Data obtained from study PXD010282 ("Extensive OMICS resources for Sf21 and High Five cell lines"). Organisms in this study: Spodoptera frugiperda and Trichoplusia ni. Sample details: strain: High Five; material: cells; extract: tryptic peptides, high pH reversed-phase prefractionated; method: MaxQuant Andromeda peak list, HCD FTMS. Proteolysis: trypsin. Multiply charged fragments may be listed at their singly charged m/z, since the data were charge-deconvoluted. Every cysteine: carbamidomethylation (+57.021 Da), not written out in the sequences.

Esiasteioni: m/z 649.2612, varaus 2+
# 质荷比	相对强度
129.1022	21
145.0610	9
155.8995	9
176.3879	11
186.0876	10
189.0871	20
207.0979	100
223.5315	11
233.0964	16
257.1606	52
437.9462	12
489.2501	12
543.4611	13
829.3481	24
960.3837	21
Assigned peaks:
207.0979 → y2
186.0876 → b3
829.3481 → b10
960.3837 → b11
189.0871 → y2-H2O
145.0610 → internal SG
233.0964 → internal MT
Best match: GAGVSGGNNDMMTS (90%)
Mods: none
Chemical formula: C48H80N16O22S2
Theoretical neutral mass: 1296.5075 Da
Cleavages seen: 4 of 13
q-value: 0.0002
Taxon: Trichoplusia ni
Neutral mass: 1296.508 Da
Residues whose order the peaks leave open: G1-G3, V4-D10, T13-S14